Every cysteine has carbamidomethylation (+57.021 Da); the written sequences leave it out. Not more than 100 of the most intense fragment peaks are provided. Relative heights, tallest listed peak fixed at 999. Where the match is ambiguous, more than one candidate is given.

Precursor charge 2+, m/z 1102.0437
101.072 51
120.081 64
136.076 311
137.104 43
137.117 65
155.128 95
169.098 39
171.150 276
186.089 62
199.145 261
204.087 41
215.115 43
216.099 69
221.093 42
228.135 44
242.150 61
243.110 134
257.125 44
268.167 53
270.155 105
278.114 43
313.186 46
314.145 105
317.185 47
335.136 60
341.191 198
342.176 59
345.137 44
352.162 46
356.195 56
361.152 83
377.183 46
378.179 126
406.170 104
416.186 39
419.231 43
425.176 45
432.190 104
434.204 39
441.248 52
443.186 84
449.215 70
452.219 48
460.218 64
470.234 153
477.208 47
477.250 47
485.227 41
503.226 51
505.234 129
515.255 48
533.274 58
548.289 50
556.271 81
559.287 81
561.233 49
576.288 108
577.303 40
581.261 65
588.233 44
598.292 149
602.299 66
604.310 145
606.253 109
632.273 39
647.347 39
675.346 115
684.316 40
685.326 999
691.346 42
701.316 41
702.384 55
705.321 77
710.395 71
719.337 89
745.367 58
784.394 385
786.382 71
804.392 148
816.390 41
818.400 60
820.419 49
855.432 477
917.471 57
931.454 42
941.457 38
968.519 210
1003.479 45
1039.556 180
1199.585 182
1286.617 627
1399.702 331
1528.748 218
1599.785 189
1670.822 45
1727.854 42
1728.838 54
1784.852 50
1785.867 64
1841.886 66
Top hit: VVYGGGAAEISCALAVSQEADK[Label:13C(6)15N(2)]
Certainty: very high
Modifications: a heavy SILAC label on K22
Calculated mass: 2202.0718 Da
Error: +0.5 ppm
Explained intensity: 69%
Cleavages seen: 20 of 21
Source protein: T-complex protein 1 subunit epsilon (CCT5, P48643)
Protein positions: 418-439
Measured neutral mass: 2202.073 Da
Order taken from the database: none
Fragment ions:
imm Q 101.072
imm Y 136.076
y(1)-H2O 137.117
y(1) 155.128
a(2) 171.150
internal GGA 186.089
b(2) 199.145
internal SQ 216.099
internal YG 221.093
internal GGGA 243.110
internal GGAA 257.125
y(2) 270.155
internal YGG 278.114
internal YGGG 335.136
y(3) 341.191
internal ISC 361.152
internal VYGG 377.183
b(4) 419.231
internal ISCA 432.190
y(4)-H2O 452.219
y(4) 470.234
b(6) 533.274
y(5)-NH3 581.261
y(5) 598.292
b(7) 604.310
b(8) 675.346
y(6) 685.326
y(13)-H2O++ 691.346
y(7) 784.394
b(9)-H2O 786.382
b(9) 804.392
y(8) 855.432
b(10) 917.471
y(9) 968.519
y(10) 1039.556
y(11) 1199.585
y(12) 1286.617
y(13) 1399.702
y(14) 1528.748
y(15) 1599.785
y(16) 1670.822
y(17) 1727.854
y(18) 1784.852
y(18) 13C 1785.867
y(19) 1841.886

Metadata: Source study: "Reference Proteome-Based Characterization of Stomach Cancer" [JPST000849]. The origin of the sample is Homo sapiens. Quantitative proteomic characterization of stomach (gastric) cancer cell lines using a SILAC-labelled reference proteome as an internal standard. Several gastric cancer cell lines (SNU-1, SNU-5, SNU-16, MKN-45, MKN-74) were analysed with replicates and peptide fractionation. The sample: strain: SNU-5; material: cells; health: stomach cancer; fraction: fraction 7. Digestion enzyme: trypsin. Which instrument and fragmentation? Q Exactive and HCD.